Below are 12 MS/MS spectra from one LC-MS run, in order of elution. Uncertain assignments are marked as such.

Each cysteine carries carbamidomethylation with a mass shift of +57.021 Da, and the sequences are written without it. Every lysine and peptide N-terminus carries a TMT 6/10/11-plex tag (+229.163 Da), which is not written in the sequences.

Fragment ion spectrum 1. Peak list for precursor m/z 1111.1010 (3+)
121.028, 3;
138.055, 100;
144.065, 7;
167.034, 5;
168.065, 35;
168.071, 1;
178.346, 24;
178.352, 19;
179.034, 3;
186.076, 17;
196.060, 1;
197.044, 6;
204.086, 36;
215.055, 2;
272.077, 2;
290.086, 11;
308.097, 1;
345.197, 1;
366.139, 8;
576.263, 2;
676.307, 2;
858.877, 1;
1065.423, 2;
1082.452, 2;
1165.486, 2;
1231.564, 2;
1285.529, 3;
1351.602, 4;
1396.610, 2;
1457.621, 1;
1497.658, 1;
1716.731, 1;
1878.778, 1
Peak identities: none made
Hits: no peptide assigned

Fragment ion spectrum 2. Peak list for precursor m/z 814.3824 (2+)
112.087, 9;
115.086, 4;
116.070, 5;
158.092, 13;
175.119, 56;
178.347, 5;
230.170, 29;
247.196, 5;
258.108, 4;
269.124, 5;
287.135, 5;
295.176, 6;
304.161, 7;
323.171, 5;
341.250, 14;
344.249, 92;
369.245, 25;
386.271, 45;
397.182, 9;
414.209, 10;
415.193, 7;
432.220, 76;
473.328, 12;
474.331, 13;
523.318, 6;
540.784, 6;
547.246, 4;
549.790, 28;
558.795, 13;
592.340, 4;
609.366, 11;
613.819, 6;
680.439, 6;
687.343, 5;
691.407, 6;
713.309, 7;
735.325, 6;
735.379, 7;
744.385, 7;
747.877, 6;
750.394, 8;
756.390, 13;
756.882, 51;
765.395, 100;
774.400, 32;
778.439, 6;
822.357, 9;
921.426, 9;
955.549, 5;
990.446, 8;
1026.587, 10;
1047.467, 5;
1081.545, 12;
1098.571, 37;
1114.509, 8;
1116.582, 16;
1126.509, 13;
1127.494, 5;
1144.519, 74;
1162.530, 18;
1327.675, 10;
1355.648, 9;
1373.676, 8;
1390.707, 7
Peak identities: none made
Hits: unknown

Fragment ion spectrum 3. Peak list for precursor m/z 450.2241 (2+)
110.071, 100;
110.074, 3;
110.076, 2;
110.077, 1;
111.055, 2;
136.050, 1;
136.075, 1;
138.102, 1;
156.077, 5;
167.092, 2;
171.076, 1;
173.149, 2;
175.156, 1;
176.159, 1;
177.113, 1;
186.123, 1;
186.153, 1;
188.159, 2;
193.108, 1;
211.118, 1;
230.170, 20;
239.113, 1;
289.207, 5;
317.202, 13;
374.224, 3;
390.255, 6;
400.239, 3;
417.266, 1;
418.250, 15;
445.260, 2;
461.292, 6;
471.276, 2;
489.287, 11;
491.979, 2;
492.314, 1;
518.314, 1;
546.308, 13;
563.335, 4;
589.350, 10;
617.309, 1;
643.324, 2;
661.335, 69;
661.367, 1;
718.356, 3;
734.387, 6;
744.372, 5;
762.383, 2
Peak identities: none made
Hits: unassigned

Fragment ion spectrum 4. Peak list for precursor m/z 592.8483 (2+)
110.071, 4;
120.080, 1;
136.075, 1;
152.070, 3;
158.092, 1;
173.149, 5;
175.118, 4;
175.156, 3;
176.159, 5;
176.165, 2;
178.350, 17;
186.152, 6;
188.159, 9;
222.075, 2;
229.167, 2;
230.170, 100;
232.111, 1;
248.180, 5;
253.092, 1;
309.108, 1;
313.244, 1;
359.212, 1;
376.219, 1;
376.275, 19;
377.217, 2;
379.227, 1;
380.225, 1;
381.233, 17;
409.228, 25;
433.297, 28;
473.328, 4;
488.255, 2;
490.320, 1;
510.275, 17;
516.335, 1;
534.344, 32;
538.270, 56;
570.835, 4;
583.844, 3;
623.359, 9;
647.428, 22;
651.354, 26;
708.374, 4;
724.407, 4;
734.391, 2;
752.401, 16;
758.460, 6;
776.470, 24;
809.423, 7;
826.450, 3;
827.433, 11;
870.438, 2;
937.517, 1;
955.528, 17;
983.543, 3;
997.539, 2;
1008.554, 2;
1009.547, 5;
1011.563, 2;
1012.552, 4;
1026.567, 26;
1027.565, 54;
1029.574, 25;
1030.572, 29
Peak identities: none made
Hits: unknown

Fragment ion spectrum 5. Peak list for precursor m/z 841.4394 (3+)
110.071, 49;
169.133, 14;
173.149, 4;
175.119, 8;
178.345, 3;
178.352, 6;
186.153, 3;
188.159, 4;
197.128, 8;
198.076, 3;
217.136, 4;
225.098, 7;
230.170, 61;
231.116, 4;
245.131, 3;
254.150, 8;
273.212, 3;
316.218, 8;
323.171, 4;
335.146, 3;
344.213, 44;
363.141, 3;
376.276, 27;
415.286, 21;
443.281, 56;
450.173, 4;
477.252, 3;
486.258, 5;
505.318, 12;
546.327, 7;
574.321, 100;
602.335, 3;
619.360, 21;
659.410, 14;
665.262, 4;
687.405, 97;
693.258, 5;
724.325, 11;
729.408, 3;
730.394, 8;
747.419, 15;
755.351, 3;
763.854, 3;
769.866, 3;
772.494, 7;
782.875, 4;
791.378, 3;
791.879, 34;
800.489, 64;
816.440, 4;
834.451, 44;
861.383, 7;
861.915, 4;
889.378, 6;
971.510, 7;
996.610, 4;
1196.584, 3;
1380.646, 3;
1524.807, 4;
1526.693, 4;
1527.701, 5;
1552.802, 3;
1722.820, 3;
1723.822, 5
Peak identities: none made
Hits: none found

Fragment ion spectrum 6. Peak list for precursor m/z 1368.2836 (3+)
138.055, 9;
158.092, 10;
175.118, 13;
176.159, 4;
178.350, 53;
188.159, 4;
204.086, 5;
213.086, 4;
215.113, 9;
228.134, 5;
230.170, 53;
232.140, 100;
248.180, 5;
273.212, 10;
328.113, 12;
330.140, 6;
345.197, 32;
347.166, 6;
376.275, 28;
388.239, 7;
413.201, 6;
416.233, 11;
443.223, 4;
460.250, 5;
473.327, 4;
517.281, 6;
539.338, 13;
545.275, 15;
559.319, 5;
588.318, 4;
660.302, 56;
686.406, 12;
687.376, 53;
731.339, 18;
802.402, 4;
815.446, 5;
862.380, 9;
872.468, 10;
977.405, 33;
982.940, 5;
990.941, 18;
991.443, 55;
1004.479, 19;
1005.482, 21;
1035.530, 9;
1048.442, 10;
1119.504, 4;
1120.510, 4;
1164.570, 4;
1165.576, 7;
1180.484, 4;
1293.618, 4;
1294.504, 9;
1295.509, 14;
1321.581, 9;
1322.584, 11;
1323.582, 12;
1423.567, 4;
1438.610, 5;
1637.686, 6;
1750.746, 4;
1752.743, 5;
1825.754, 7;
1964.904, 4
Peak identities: none made
Hits: unknown

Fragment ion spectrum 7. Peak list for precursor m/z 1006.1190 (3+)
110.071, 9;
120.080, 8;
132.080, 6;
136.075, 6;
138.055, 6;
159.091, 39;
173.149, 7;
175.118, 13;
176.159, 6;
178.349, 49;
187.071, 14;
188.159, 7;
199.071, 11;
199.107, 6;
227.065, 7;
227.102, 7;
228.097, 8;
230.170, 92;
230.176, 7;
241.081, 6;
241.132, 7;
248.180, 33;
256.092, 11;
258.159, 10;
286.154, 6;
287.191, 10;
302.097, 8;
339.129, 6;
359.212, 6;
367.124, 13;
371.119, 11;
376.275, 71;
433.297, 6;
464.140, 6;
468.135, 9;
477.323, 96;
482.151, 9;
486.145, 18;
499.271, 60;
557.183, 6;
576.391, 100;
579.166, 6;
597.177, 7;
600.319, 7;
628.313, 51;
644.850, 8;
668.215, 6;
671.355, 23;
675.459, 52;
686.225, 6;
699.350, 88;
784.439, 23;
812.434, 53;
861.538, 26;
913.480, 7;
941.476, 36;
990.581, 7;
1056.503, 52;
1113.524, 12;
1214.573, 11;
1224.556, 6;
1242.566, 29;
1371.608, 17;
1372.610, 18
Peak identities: none made
Hits: not identified

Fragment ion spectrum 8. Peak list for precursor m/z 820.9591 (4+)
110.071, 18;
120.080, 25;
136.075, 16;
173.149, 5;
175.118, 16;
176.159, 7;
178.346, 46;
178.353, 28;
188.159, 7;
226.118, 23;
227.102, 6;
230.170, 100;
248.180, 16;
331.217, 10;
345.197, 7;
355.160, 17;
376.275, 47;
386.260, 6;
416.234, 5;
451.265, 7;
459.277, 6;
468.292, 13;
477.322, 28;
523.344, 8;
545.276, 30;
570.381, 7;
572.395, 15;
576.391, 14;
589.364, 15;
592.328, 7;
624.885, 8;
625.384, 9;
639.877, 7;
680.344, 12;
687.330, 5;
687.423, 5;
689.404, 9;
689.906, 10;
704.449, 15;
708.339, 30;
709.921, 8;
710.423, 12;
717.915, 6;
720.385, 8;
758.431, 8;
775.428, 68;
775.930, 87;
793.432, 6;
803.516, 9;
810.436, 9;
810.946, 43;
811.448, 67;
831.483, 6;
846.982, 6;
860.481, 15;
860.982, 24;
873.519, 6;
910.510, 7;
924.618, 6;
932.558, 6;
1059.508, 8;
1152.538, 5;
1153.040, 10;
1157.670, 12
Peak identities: 376.275 (y1); 477.322 (y2); 576.391 (y3); 704.449 (y4); 803.516 (y5); 932.558 (y6); 1157.670 (y8); 589.364 (b9++); 624.885 (b10++); 689.404 (b11++); 717.915 (b12++); 775.428 (b13++); 810.946 (b14++); 860.481 (b15++); 687.423 (y4-NH3); 355.160 (int. PQE); 468.292 (int. LRPT); 120.080 (F immonium); 230.170 (tag ion); 625.384 (b10++ isotope); 689.906 (b11++ isotope); 775.930 (b13++ isotope); 811.448 (b14++ isotope); 860.982 (b15++ isotope)
Hits:
1. ALRPTPQLAAEGDAVVFSAPQEVQVTK: 99%
Theoretical neutral mass: 3279.8233 Da | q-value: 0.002 | Source protein: Tubby-related protein 4 (TULP4, Q9NRJ4)

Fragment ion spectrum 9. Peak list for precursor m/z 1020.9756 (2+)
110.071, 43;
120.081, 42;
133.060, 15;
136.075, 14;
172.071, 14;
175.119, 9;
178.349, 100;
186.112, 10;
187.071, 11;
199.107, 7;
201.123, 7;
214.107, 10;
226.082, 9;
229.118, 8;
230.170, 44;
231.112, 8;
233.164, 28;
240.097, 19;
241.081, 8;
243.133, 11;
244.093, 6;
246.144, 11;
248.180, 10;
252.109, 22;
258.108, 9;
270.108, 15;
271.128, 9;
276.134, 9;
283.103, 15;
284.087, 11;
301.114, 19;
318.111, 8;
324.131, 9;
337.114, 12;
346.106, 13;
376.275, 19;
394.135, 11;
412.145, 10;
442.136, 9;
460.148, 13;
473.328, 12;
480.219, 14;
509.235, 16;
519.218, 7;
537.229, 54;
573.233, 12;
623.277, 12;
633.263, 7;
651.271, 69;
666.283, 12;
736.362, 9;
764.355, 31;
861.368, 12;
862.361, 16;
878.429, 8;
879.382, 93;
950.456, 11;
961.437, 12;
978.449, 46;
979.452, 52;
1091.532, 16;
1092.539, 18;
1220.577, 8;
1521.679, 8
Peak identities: none made
Hits: unidentified

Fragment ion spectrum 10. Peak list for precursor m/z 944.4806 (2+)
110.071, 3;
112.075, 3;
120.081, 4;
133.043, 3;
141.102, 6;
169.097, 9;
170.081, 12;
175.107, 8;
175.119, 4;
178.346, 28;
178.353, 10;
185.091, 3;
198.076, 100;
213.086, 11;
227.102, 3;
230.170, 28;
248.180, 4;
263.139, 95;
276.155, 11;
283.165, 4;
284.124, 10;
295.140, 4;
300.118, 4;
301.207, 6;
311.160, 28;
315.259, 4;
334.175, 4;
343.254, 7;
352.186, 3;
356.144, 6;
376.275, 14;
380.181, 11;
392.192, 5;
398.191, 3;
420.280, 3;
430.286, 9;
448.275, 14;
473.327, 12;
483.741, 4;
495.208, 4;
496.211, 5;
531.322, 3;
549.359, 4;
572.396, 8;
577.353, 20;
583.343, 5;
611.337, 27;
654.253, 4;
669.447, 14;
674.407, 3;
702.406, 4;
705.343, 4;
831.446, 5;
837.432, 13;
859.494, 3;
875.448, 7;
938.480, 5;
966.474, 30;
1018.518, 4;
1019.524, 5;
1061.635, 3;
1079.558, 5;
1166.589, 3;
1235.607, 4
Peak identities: none made
Hits: unassigned

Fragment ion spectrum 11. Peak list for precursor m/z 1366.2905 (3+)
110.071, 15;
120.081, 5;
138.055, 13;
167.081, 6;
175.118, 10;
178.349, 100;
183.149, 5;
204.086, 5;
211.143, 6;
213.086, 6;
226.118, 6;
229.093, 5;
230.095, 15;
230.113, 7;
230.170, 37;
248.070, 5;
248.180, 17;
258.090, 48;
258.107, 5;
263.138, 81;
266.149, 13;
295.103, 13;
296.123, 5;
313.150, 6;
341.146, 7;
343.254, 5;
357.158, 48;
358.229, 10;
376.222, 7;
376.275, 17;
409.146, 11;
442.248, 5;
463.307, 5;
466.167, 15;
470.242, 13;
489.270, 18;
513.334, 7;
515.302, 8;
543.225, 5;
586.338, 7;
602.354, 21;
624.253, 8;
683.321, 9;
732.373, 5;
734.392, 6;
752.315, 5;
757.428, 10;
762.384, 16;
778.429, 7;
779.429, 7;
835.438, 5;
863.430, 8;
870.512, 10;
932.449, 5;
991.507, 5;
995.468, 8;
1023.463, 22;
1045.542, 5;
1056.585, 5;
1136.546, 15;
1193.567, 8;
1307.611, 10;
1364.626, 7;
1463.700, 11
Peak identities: none made
Hits: no reliable match

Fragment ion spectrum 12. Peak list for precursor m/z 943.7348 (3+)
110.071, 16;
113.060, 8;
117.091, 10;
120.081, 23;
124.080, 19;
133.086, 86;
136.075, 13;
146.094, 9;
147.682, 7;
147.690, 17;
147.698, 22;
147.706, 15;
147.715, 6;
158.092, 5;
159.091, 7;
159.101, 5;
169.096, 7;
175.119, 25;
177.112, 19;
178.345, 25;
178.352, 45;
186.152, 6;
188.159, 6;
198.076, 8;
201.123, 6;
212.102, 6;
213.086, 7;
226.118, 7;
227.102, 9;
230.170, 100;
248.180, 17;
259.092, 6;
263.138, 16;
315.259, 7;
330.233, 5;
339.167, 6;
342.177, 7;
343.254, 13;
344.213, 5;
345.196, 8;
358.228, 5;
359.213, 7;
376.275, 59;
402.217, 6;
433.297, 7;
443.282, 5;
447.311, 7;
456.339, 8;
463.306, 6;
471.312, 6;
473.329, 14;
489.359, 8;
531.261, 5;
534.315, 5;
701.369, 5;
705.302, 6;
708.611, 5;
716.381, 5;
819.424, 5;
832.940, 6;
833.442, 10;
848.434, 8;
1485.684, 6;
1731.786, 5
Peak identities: none made
Hits: unassigned

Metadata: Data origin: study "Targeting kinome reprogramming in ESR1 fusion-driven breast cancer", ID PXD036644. Species in the dataset: Homo sapiens and Mus musculus. Cryo-pulverized tumors lysed in 8M urea, LysC/trypsin digested, TMT11 labelled, high-pH RP fractionated (96 to 25 fractions); Fe-NTA phosphopeptide enrichment; Easy-nLC 1200 with Orbitrap Fusion Lumos, HCD. The sample: material: patient-derived xenograft tumor; clinical group: ER-positive breast cancer; fraction: 04. Proteolysis: trypsin. For these spectra the fragmentation method was HCD.